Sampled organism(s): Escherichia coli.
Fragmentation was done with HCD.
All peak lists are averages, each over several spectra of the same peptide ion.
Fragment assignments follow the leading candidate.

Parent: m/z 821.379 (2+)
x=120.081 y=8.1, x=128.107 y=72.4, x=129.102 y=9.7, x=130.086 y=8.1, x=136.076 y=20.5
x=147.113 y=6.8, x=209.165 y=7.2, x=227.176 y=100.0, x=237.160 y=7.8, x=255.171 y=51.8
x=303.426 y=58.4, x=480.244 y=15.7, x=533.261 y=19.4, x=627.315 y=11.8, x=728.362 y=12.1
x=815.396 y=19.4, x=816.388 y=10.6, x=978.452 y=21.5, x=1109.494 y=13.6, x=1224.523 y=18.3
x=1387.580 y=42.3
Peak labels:
immonium F	120.081
a1	128.107
y1-H2O	129.102
y1-NH3	130.086
immonium Y	136.076
y1	147.113
a2	227.176
b2-H2O	237.160
b2	255.171
y4	480.244
b4	533.261
y5	627.315
y6	728.362
y7	815.396
y7 isotope	816.388
y8	978.452
y9	1109.494
y10	1224.523
y11	1387.580
Shortlist:
1. [+42.0106]-LVYDMYSTFGFEK (99%)
Modifications: acetylation on the N-terminus; Monoisotopic mass: 1640.7432 Da; Protein's organism: Escherichia coli; Stretches of unproven order: L1-V2, G10-E12